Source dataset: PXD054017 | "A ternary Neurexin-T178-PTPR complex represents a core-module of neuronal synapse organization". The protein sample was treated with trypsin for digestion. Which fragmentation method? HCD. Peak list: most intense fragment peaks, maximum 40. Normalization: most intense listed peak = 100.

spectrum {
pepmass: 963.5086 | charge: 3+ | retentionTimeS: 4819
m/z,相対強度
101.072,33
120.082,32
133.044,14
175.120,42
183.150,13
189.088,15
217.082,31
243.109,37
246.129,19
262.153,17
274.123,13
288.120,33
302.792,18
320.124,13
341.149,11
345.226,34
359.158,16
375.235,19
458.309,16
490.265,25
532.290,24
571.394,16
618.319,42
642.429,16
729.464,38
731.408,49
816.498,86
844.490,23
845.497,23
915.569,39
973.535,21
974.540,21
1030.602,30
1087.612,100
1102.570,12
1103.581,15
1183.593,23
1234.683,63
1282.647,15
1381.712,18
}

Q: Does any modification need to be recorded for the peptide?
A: The answer is yes: carbamidomethylation on C15.

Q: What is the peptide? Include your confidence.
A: SEAAMTVLSGHVVVC[Carbamidomethyl]IFGDVSSALIGLR (0.99)

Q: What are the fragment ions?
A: 120.082: F immonium, 133.044: C(cam) immonium, 175.120: y1, 189.088: a2, 217.082: b2, 246.129: internal C[Carbamidomethyl]I-CO, 274.123: internal C[Carbamidomethyl]I, 288.120: b3, 320.124: internal FGD, 341.149: b4-H2O, 345.226: y3, 359.158: b4, 458.309: y4, 571.394: y5, 642.429: y6, 729.464: y7, 816.498: y8, 915.569: y9, 1030.602: y10, 1087.612: y11, 1183.593: b12, 1234.683: y12, 1282.647: b13, 1381.712: b14

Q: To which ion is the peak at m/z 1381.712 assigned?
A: Assignment for m/z 1381.712: b14, i.e. the first 14 residues (SEAAMTVLSGHVVV), charge 1+.

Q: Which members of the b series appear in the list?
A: b2, b3, b4, b12, b13 and b14.

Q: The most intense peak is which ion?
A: The ion at m/z 1087.612 is y11, corresponding to the last 11 residues (GDVSSALIGLR), charge 1+.

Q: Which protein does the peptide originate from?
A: Calcium-activated potassium channel subunit alpha-1 (Kcnma1, Q08460, Mus musculus), residues 777 to 804 (shared; other genes: 1).